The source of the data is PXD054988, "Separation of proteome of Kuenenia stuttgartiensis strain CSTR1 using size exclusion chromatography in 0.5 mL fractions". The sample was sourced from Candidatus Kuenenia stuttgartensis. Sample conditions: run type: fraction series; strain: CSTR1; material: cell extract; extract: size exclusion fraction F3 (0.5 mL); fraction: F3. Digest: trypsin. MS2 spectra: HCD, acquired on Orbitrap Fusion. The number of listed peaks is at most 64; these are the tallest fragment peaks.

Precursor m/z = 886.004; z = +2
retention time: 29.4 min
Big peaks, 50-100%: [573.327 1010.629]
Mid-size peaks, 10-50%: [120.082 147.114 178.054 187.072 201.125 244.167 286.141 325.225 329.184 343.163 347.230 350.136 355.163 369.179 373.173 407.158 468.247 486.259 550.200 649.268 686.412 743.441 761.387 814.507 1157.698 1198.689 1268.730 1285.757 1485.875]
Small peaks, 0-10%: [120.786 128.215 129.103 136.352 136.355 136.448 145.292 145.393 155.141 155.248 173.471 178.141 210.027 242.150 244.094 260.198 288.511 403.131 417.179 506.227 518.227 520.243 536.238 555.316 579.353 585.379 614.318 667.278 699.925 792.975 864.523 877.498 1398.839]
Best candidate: DAVSLQFPVKIPESLK - 99%
Modifications: none
Molecular formula: C82H135N19O24
Monoisotopic mass: 1769.9927 Da
Bond coverage: 12 of 15
Neutral mass: 1769.993 Da
Fragment assignments: imm F (120.082), y1-H2O (129.103), y1 (147.114), b2 (187.072), internal SL (201.125), internal LQ (242.150), y2 (260.198), b3 (286.141), internal PVK (325.225), internal SLQ (329.184), y3 (347.230), b4-H2O (355.163), b4 (373.173), b5-H2O (468.247), b5 (486.259), y5-H2O (555.316), y5 (573.327), y10(2+) (579.353), b6 (614.318), y6 (686.412), y12(2+) (699.925), y13(2+) (743.441), b7 (761.387), y14(2+) (792.975), y7 (814.507), parent-NH3(2+) (877.498), y9 (1010.629), y10 (1157.698), b11 (1198.689), y11-NH3 (1268.730), y11 (1285.757), y12 (1398.839), y13 (1485.875)